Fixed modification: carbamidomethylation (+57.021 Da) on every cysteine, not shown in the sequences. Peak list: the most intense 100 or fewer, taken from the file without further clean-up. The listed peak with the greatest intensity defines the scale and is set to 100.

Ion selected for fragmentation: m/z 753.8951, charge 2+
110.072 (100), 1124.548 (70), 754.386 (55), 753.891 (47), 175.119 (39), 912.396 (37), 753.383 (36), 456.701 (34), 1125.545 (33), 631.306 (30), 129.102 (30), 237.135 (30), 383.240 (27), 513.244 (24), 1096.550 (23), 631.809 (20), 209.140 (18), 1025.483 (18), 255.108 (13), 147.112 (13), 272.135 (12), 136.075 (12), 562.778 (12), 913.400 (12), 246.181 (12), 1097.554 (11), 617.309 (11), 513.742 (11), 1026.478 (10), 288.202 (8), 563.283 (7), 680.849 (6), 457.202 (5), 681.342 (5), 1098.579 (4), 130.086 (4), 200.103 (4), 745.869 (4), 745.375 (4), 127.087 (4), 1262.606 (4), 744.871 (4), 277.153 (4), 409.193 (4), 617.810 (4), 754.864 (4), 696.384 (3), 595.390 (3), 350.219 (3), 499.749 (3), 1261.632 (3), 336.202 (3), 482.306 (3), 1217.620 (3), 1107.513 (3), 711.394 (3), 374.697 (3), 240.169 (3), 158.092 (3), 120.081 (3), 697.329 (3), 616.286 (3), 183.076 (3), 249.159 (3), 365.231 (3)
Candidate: DRHPGSFDIVHVK
Conf.: 99%
Lower-ranked matches: nothing close
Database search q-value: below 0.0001 | Protein: 40S ribosomal protein S4 (DPMN_049234, A0A9D4HLY9) | Protein positions: 200-212 | Taxon: Dreissena polymorpha | Stretches of unproven order: P4-D8
Ion assignments: 147.11 -> y_1, 246.18 -> y_2, 383.24 -> y_3, 482.31 -> y_4, 595.39 -> y_5, 696.38 -> y_12 2+, 272.14 -> b_2, 409.19 -> b_3, 912.40 -> b_8, 456.70 -> b_8 2+, 1025.48 -> b_9, 513.24 -> b_9 2+, 1124.55 -> b_10, 562.78 -> b_10 2+, 631.31 -> b_11 2+, 680.85 -> b_12 2+, 129.10 -> y_1-H2O, 130.09 -> y_1-NH3, 365.23 -> y_3-H2O, 255.11 -> b_2-NH3, 1107.51 -> b_10-NH3, 1096.55 -> a_10, 745.38 -> p-NH3 2+, 753.89 -> p 2+, 209.14 -> internal VH-CO, 237.14 -> internal VH, 336.20 -> internal VHV, 350.22 -> internal IVH, 110.07 -> immonium H, 120.08 -> immonium F, 457.20 -> b_8 2+ isotope, 513.74 -> b_9 2+ isotope, 563.28 -> b_10 2+ isotope, 631.81 -> b_11 2+ isotope, 913.40 -> b_8 isotope, 1026.48 -> b_9 isotope, 1097.55 -> a_10 isotope, 1125.55 -> b_10 isotope

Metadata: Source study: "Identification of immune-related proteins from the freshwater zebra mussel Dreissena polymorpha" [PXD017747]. This one is from Dreissena polymorpha. The digestion used trypsin. What were the spectra measured on? Q Exactive HF.